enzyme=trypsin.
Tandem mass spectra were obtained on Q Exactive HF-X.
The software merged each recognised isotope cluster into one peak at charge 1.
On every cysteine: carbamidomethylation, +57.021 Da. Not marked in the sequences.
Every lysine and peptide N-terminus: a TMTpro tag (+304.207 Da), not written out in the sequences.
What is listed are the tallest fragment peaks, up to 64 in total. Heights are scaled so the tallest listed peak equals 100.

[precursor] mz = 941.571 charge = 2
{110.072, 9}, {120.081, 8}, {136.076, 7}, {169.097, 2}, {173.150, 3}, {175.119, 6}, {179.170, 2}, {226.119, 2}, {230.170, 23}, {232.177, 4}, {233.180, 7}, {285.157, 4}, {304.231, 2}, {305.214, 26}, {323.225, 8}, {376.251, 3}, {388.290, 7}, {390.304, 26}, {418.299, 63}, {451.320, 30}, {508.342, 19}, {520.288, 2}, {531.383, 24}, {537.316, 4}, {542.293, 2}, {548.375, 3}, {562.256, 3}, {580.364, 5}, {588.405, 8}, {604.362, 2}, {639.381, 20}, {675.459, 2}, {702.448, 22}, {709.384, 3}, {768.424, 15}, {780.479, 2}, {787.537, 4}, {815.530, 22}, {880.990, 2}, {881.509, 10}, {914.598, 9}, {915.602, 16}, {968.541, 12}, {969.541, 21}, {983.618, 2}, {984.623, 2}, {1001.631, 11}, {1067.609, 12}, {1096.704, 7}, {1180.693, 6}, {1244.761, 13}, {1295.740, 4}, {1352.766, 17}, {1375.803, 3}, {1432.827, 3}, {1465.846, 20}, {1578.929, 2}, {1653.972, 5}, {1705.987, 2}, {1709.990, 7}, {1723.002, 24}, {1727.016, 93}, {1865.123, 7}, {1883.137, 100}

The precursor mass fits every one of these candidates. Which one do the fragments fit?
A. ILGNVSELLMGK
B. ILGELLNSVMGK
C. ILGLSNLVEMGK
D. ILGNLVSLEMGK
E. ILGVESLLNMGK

ILGNLVSLEMGK, choice D.

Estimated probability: 0.99
Fragment annotation:
internal-LGN: 285.157
tag ion: 305.214
a1: 390.304
b1: 418.299
y1: 451.320
y2: 508.342
b2: 531.383
b3: 588.405
y3: 639.381
b4: 702.448
y4: 768.424
a5: 787.537
b5: 815.530
y5: 881.509
b6: 914.598
y6: 968.541
b7-H2O: 983.618
b7-H2O isotope: 984.623
b7: 1001.631
y7: 1067.609
b8-H2O: 1096.704
y8: 1180.693